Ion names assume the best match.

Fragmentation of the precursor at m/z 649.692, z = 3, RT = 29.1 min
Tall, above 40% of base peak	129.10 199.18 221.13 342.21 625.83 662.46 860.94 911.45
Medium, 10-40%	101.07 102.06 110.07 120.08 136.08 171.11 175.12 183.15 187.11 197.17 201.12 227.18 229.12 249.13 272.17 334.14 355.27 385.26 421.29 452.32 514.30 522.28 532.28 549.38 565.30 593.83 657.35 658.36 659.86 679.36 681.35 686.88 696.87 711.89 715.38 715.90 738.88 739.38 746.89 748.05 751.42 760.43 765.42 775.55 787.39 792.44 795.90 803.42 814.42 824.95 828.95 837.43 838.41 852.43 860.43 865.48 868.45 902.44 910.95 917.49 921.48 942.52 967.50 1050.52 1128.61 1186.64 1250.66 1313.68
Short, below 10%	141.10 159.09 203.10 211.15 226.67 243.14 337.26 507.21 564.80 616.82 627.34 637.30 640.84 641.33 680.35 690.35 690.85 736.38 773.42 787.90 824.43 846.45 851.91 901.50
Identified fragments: {"y1": 175.12, "y4": 522.28, "y5": 637.30, "y6": 736.38, "y7": 837.43, "y11": 1250.66, "y11(2+)": 625.83, "y12(2+)": 690.35, "y13(2+)": 746.89, "y14(2+)": 803.42, "y15(2+)": 860.94, "y16(2+)": 917.49, "b2": 227.18, "b3": 342.21, "y7-CH4SO": 773.42, "y11-CH4SO": 1186.64, "y11-CH4SO(2+)": 593.83, "y11-H2O(2+)": 616.82, "y12-H2O(2+)": 681.35, "y15-CH4SO(2+)": 828.95, "y15-NH3(2+)": 852.43, "a2": 199.18, "imm E": 102.06, "y12(2+)+i": 690.85}
Best hit: LIDILEPTSKTVDSLM[+15.9949]R (confidence 99%)
Mods: oxidation on M16
Elemental formula: C84H147N21O29S
Calculated mass: 1946.0394 Da
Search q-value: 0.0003
Source protein: Small ribosomal subunit protein uS10 (rpsJ, A0A8S0X3J1)
Protein positions: 72-88
Taxon: Acididesulfobacillus acetoxydans
Observed mass: 1946.054 Da
Order not shown by the fragments: P7-K10, S14-M16
Probably co-isolated: KLLPPIITENYGQWKYHEIPR, charge 4, m/z 649.61; its peaks: y2 272.17, b3 355.27, y3 385.26, b4 452.32, y4 514.30, b5 549.38, b6 662.46, b7 775.55, y6 814.42, y7 942.52, y8 1128.61, y10 1313.68

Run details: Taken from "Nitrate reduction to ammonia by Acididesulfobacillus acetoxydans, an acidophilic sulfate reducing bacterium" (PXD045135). Species of origin: Acididesulfobacillus acetoxydans. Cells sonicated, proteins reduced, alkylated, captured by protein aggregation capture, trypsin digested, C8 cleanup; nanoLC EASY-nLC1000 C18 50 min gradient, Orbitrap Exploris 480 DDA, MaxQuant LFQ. The protein sample was treated with trypsin for digestion. MS instrument: Orbitrap Exploris 480 | fragmentation: HCD.